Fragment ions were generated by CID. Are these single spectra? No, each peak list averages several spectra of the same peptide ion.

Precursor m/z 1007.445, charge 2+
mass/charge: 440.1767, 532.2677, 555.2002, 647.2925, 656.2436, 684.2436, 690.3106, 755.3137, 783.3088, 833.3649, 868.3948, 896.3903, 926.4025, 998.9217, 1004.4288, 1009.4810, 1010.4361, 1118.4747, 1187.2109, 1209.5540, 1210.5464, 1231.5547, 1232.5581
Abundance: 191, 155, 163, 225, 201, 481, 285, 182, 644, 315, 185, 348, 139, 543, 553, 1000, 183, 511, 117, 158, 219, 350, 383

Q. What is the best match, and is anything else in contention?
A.
1. YFEDEVLNGNWDEVER | 0.99

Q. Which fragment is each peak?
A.
440.1767 b3
532.2677 y4
555.2002 b4
647.2925 y5
656.2436 a5
684.2436 b5
755.3137 a6
783.3088 b6
833.3649 y6
868.3948 a7
896.3903 b7
998.9217 parent-NH3^2
1004.4288 y8
1010.4361 b8
1118.4747 y9
1231.5547 y10
1232.5581 y10 iso1

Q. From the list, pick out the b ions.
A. b3, b4, b5, b6, b7 and b8.

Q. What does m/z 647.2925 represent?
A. You are looking at y5 at m/z 647.2925, which corresponds to the last 5 residues (DEVER), charge 1+.

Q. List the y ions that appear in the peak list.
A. y4, y5, y6, y8, y9 and y10.